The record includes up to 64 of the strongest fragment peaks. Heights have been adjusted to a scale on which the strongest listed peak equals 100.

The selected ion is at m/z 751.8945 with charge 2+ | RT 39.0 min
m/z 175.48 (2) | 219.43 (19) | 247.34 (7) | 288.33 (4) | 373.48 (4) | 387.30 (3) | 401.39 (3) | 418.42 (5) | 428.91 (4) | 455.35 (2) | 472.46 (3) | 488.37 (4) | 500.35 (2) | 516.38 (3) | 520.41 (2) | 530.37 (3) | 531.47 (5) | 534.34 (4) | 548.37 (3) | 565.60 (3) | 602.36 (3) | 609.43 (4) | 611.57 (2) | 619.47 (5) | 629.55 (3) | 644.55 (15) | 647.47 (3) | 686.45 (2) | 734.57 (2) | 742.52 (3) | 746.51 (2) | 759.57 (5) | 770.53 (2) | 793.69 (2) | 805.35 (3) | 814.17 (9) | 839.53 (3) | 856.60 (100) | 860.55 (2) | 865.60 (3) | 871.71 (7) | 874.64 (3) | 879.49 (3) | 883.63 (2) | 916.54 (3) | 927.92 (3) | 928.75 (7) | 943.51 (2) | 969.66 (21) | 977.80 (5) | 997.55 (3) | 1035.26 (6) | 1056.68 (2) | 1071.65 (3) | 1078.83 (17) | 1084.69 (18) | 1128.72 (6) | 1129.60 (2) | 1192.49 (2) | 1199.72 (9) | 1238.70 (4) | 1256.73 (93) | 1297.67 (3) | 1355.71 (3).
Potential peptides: {"FVGDDLPDLLTAAR": 0.99}
Molecular formula: C67H107N17O22
Intensity explained: 67%
Backbone bonds with an ion: 9 of 13
Order taken from the database: F1-V2, T11-R14
Fragment assignments: y4 418.42, y5 +L 531.47, y6 +L 644.55, y7 +D 759.57, y8 +P 856.60, y8^2+ 428.91, y9 +L 969.66, y10 +D 1084.69, y11 +D 1199.72, y12 +G 1256.73, b2 +FV 247.34, b5 +GDD 534.34, b6 +L 647.47, y7-NH3 742.52, y8-NH3 839.53, y12-H2O 1238.70, b5-H2O 516.38, a2 219.43, a6 619.47

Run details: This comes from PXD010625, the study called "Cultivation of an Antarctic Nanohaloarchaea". The sample: run type: fraction series; organism: Candidatus Nanohaloarchaeum antarcticus with Halorubrum lacusprofundi (enrichment co-culture); material: cells (whole cell protein extract); extract: SDS-PAGE gel slice, in-gel trypsin digest; fraction: gel slice below 52 kDa. Digestion enzyme: trypsin. The data come from Orbitrap Fusion Lumos. Fragment tolerance: 0.5 m/z.